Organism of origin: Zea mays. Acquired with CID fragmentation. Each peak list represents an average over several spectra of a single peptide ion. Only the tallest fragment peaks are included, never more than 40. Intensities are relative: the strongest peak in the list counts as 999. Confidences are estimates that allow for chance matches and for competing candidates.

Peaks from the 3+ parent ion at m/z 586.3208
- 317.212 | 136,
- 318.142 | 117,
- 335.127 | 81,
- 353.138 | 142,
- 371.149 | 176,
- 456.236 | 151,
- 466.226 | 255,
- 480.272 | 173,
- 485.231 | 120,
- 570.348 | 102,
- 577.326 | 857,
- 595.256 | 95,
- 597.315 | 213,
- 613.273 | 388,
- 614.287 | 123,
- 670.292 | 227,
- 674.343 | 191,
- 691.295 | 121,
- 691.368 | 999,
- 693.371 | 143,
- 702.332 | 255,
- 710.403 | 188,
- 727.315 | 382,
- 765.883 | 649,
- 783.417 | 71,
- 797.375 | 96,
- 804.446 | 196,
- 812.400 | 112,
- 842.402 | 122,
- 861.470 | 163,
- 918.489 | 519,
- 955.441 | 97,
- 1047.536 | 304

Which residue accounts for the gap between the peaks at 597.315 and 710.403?
The spacing comes out at 113.088. That corresponds to leucine or isoleucine (L/I), residue mass 113.084.

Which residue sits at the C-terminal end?
Lysine, symbol K.

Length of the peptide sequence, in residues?
The peptide is 17 residues long.

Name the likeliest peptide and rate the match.
- ILPN(deam)GTLEGGINPYGIK	0.99

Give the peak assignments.
317.212 = y3 +GIK, 480.272 = y4 +Y, 577.326 = y5 +P, 691.368 = y6 +N, 804.446 = y7 +I, 861.470 = y8 +G, 918.489 = y9 +G, 1047.536 = y10 +E, 765.883 = y15^2+, 597.315 = b6, 710.403 = b7 +L, 674.343 = y6-NH3, 693.371 = b7-NH3, 318.142 = PYG internal, 371.149 = PN(deam)GT internal, 613.273 = PN(deam)GTLE internal